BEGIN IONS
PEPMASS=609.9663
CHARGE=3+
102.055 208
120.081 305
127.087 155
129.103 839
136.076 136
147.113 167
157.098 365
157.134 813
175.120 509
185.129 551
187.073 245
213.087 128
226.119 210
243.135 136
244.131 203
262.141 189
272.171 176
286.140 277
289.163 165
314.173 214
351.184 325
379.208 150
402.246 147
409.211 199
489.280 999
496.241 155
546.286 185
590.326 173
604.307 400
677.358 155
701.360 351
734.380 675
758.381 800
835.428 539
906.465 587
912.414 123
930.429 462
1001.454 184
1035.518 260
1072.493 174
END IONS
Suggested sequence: VGELDKNAAGDGPDSINR [near certain]
Modified residues: none; Share of listed intensity explained: 54%; Bonds covered: 11 of 17; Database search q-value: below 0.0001; Source protein: Importin subunit alpha (NCU01249, Q1K6K3); Observed mass: 1826.877 Da
Annotated peaks:
mz,ion
175.120,y1
289.163,y2
402.246,y3
489.280,y4
604.307,y5
701.360,y6
351.184,y6(2+)
758.381,y7
930.429,y9
1072.493,y11
157.098,b2
286.140,b3
912.414,y9-H2O
496.241,b5-H2O
129.103,a2
187.073,internal GE
213.087,internal PD
243.135,internal EL
244.131,internal DK
102.055,Imm-E

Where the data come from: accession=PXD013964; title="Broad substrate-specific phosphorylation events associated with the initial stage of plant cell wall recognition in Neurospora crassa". The sample was prepared from Neurospora crassa. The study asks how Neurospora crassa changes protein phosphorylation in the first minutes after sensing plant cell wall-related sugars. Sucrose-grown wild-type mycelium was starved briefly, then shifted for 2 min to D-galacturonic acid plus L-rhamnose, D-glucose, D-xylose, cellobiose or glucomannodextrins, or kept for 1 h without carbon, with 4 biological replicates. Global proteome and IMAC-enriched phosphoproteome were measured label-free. Sample conditions: strain: FGSC 2489; genotype: wild type; medium: Vogel's salts, pre-grown on 2% sucrose; treatment: D-xylose; dose: 2 mM; time: 2 minute. The peptides come from proteins digested with trypsin. The peptides were measured on Q Exactive.